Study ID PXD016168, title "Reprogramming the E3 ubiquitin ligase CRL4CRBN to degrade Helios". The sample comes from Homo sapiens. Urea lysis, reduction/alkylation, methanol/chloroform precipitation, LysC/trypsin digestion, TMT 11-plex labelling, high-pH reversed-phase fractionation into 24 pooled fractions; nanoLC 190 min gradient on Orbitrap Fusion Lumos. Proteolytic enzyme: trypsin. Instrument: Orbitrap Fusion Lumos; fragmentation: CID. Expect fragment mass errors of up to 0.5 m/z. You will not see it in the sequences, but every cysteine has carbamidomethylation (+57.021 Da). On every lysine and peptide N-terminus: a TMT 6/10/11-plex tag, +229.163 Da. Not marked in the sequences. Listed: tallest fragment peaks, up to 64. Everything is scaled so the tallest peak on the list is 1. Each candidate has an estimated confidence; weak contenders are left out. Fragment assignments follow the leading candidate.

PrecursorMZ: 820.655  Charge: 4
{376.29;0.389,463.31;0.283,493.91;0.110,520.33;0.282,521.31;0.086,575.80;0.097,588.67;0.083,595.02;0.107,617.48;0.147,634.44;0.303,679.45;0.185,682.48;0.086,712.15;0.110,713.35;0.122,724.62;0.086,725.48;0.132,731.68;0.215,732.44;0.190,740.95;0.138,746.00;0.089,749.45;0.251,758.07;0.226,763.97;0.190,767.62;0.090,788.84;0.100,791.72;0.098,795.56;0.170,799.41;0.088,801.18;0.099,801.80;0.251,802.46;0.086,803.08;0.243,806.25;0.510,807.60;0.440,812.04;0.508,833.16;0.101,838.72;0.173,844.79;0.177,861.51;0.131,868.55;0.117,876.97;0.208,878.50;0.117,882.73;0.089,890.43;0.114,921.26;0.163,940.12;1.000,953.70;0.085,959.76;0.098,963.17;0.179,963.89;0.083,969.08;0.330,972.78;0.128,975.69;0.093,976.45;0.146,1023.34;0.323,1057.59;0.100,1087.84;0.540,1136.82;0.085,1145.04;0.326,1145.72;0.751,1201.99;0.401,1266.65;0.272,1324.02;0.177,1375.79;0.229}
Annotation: {"y1": 376.29, "y2": 463.31, "y3": 520.33, "y4": 634.44, "y5": 749.45, "y6": 878.50, "b6": 890.43, "b14^2+": 833.16, "b15^2+": 868.55, "b17^2+": 972.78, "b18^2+": 1023.34, "b19^2+": 1087.84, "b21^2+": 1201.99, "b13-H2O^2+": 767.62, "y20^2+ or b20^2+": 1145.04, "y3 13C": 521.31}
Match: LESPSFTGTGDTEIAHATEDLEN[Deamidated]NGSK
P(correct): 0.40
Not ruled out: LESPSFTGTGDTEIAHATEDLENN[Deamidated]GSK [0.25]
These differ only in where the modification sits.
Precursor neutral mass: 3278.591 Da